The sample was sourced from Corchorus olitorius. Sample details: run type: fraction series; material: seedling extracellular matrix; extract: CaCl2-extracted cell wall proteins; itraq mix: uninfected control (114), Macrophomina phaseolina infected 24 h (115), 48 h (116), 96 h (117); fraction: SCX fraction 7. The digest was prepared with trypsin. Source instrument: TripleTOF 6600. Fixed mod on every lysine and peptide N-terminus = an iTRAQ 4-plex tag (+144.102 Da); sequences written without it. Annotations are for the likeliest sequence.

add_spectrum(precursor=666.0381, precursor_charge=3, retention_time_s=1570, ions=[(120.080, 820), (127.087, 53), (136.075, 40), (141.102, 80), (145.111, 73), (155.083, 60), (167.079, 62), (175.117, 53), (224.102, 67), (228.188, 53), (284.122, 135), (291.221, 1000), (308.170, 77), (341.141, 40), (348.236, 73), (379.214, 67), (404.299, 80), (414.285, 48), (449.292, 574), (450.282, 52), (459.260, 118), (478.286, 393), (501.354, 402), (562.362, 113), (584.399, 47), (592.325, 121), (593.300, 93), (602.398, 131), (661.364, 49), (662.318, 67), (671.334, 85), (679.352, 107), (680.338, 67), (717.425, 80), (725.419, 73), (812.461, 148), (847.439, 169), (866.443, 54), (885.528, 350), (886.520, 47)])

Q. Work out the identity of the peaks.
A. 291.22: y1, 404.30: y2, 501.35: y3, 602.40: y4, 717.43: y5, 885.53: y7, 308.17: b1, 379.21: b2, 478.29: b3, 592.33: b4, 679.35: b5, 584.40: y4-H2O, 661.36: b5-H2O, 662.32: b5-NH3, 847.44: b7-H2O, 450.28: a3, 284.12: int. PAD, 120.08: imm F, 136.08: imm Y, 145.11: intact tag, 886.52: y7 isotope

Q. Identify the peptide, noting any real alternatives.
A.
1. YAVNSVSFVPADTPLK | secure

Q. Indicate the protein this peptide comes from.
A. Cupredoxin (COLO4_17996, A0A1R3JAZ2), residues 92 to 107.